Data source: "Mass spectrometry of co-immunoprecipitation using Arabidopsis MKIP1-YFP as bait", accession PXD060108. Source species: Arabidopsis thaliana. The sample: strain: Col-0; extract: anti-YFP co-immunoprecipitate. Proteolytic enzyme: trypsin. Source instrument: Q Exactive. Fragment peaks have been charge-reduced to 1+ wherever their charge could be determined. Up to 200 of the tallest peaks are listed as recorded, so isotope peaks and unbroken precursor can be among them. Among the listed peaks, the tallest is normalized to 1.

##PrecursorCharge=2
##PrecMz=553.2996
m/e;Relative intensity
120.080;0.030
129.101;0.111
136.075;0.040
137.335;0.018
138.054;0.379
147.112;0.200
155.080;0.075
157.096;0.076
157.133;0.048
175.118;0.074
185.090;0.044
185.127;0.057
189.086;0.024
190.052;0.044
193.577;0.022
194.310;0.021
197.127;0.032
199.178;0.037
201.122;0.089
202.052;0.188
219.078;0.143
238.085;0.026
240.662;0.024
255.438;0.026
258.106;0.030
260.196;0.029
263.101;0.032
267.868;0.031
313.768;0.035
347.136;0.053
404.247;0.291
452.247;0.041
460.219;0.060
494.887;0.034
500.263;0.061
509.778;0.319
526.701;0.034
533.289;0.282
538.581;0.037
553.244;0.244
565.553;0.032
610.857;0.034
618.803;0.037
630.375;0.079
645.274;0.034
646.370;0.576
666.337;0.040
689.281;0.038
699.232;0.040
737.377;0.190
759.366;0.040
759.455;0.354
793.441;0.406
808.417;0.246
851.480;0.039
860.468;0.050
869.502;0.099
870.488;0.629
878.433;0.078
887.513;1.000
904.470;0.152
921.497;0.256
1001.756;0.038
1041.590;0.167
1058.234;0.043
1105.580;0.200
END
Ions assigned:
147.112: y1 +K
260.196: y2 +L
404.247: y4 +SG
533.289: y5 +E
646.370: y6 +L
759.455: y7 +L
887.513: y8 +Q
219.078: b2 +AM(ox)
347.136: b3 +Q
460.219: b4 +L
129.101: y1-H2O
869.502: y8-H2O
870.488: y8-NH3
155.080: b2-CH4SO
1105.580: precursor
Candidates, best first: {"AM(ox)QLLESGLK": "99%"}
Modified residues: oxidation on M2
Calculated monoisotopic mass: 1104.5849 Da
Mass error: -0.2 ppm
Explained intensity: 49%
Bonds covered: 7 of 9
Order taken from the database: A1-M2, S7-G8